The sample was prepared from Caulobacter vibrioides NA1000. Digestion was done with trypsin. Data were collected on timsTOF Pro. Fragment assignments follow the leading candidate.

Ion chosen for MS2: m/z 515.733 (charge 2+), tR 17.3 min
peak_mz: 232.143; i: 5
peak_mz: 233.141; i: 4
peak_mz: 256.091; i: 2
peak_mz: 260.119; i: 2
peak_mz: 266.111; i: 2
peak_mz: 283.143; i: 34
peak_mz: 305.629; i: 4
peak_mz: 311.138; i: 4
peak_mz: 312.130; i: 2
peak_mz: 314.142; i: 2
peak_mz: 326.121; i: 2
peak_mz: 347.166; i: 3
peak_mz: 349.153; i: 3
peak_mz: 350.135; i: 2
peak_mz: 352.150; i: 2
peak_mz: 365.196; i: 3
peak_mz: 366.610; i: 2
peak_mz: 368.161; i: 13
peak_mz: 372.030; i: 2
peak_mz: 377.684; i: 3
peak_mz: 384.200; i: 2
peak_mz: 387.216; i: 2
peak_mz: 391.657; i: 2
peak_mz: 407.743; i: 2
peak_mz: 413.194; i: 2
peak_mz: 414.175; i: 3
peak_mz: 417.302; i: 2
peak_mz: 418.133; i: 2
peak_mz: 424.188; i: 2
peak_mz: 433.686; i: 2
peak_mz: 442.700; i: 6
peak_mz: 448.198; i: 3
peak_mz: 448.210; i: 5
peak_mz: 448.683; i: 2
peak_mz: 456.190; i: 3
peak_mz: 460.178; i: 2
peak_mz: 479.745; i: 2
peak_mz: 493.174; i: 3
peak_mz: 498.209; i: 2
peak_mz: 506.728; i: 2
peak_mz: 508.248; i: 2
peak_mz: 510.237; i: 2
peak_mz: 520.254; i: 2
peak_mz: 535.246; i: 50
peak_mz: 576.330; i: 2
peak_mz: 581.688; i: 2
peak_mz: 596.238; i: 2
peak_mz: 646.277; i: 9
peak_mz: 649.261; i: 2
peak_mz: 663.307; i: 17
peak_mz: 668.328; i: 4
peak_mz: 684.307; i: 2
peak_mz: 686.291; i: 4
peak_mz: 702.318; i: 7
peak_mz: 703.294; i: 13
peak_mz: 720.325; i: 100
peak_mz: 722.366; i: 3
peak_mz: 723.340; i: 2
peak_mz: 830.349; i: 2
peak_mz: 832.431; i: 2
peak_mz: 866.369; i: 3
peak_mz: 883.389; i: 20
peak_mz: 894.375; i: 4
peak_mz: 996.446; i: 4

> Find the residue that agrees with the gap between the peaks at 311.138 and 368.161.
Taking the difference yields 57.023, in agreement with glycine (G), residue mass 57.021.

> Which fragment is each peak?
232.14 = y2 | 283.14 = a2 | 311.14 = b2 | 347.17 = y3 | 352.15 = y7-NH3 2+ | 368.16 = b3 | 433.69 = y8-NH3 2+ | 448.21 = y4 | 506.73 = p-H2O 2+ | 535.25 = y5 | 646.28 = y6-NH3 | 663.31 = y6 | 684.31 = b6 | 702.32 = y7-H2O | 703.29 = y7-NH3 | 720.33 = y7 | 866.37 = y8-NH3 | 883.39 = y8

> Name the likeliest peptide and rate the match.
* FYGQSTDGR: 0.99